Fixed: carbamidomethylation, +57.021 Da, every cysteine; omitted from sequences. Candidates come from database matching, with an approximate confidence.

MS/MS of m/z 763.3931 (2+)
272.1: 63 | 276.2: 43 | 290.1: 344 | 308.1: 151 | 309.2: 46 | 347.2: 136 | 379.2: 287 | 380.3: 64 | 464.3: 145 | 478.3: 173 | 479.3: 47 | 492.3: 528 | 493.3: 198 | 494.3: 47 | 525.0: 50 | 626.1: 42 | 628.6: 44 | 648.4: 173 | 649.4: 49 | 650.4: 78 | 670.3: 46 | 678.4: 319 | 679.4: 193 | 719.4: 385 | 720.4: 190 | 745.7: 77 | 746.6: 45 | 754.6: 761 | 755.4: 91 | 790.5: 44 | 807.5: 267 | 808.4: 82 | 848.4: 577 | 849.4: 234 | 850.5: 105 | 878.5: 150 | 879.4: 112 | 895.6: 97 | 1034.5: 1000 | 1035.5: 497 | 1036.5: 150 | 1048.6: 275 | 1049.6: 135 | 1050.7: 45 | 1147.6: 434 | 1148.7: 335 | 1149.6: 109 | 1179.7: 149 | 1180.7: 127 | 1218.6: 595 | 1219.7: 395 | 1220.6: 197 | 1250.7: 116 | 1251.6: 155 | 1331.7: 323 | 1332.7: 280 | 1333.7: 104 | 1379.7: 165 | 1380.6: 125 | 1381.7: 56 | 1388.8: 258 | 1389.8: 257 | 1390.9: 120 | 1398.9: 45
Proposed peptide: HGLALWEAK[Acetyl]MAEK
Confidence: 99%
Competing matches: none found
Molecular formula: C69H108N18O19S
Precursor mass error: -2.8 ppm
Cleavages seen: 12 of 12
Protein match: Methylcytosine dioxygenase TET2 (TET2, Q6N021)
Stretches of unproven order: none
Identified fragments: y2 (276.2), b3-18 (290.1), b3 (308.1), y3 (347.2), b4 (379.2), b4+i (380.3), a5 (464.3), y4 (478.3), y4+i (479.3), b5 (492.3), b5+i (493.3), b9^2 (525.0), b11^2 (626.1), y5 (648.4), y5+i (649.4), a6 (650.4), b6 (678.4), y6 (719.4), y6+i (720.4), p-18^2 (754.6), b7-17 (790.5), b7 (807.5), b7+i (808.4), y7 (848.4), y7+i (849.4), b8 (878.5), y8 (1034.5), y8+i (1035.5), b9 (1048.6), b9+i (1049.6), y9 (1147.6), y9+i (1148.7), b10 (1179.7), b10+i (1180.7), y10 (1218.6), y10+i (1219.7), b11 (1250.7), y11 (1331.7), y11+i (1332.7), b12 (1379.7), b12+i (1380.6), y12 (1388.8), y12+i (1389.8)

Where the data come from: Cleavage enzyme: trypsin. Precursors were fragmented using CID; instrument: LTQ Orbitrap Elite. Fragment m/z values are accurate only to about 0.5.